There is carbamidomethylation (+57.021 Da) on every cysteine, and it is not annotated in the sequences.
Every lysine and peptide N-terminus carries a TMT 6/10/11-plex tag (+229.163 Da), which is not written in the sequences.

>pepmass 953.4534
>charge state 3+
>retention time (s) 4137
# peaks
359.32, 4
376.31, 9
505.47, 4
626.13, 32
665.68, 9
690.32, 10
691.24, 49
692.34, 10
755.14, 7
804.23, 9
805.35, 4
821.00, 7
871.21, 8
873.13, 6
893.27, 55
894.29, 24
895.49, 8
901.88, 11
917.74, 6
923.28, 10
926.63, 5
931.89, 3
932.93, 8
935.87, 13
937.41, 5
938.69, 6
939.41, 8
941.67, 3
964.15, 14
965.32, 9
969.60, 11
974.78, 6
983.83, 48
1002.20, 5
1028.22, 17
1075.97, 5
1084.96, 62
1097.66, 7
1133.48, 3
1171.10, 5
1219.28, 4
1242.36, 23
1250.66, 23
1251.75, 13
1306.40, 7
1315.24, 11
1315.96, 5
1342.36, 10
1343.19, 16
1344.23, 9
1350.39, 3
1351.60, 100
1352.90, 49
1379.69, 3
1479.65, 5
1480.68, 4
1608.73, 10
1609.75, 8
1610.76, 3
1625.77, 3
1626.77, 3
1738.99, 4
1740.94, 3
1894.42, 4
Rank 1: ECGDLCPGTMEEKPMCEK (99%)
PTMs: only the fixed ones | Formula: C109[13C]12H199N26[15N]3O39S5 | Monoisotopic mass: 2857.3397 Da | Error: -0.5 ppm | Explained intensity: 54% | Bond coverage: 11 of 17 | Source protein: Insulin-like growth factor 1 receptor (IGF1R, P08069) | Location: 177-194 | Protein's organism: Homo sapiens
Matched peaks: 376.31 -> y1; 505.47 -> y2; 626.13 -> y6^2; 690.32 -> y7^2; 691.24 -> b4; 692.34 -> b4+i; 755.14 -> y8^2; 804.23 -> b5; 805.35 -> b5+i; 871.21 -> y10^2; 893.27 -> y5; 894.29 -> y5+i; 964.15 -> b6; 965.32 -> b6+i; 983.83 -> b13^2; 1028.22 -> y13^2; 1084.96 -> y14^2; 1097.66 -> b15^2; 1242.36 -> b17^2 or y17-NH3^2; 1250.66 -> y6 or y17^2; 1350.39 -> b10; 1379.69 -> y7; 1479.65 -> b11; 1480.68 -> b11+i; 1608.73 -> b12; 1609.75 -> b12+i; 1740.94 -> y10

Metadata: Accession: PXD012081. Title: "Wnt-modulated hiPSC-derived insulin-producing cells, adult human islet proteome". The biological source of the sample is Homo sapiens. Experimental condition: run type: fraction series; material: hiPSC-derived pancreatic endocrine cells and adult pancreatic islets (mixed in TMT pool); extract: basic pH reversed-phase peptide fraction. Peptides were generated by digestion with trypsin. The fragmentation method was CID, and the measurements were made on Orbitrap Fusion. Fragment m/z values are accurate only to about 0.5.